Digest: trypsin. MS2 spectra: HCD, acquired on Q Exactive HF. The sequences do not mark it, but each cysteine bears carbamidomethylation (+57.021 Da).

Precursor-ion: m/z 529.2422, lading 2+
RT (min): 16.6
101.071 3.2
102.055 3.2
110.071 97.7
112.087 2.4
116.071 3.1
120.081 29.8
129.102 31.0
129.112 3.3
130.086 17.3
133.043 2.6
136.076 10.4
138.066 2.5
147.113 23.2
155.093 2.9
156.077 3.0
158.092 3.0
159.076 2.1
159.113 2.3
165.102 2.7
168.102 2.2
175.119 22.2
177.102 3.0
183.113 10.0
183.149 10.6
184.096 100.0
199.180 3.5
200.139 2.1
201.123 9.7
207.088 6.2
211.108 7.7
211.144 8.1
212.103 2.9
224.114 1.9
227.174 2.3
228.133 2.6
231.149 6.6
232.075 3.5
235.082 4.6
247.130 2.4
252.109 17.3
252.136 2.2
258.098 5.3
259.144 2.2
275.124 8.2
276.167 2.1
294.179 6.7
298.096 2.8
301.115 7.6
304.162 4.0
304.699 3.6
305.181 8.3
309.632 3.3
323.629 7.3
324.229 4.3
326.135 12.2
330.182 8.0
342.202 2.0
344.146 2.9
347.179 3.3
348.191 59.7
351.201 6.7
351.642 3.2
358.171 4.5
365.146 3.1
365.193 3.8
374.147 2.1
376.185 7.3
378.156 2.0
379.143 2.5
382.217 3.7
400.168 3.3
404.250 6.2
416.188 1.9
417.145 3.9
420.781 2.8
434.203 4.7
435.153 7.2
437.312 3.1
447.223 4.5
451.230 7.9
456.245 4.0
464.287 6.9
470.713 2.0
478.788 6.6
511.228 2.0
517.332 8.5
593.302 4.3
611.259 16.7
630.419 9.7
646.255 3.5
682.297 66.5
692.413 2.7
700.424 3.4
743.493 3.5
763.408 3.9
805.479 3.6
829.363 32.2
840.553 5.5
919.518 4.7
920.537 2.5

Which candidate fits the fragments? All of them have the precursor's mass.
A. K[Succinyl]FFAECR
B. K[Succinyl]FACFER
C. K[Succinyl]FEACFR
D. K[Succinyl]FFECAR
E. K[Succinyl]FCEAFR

Selected: B, K[Succinyl]FACFER. Count the b and y ions that match: 4 for A, 8 for B, 4 for C, 4 for D and 4 for E.

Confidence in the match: probable, 90%
What each peak is:
ion	m/z
immonium E	102.055
immonium R-NH3	112.087
immonium F	120.081
immonium R	129.112
immonium C(cam)	133.043
y1-NH3	158.092
y1	175.119
a1	201.123
y2	304.162
a2	348.191
b2	376.185
int(FAC)	379.143
y3-NH3	434.203
b3	447.223
y3	451.230
y4	611.259
y5	682.297
y6	829.363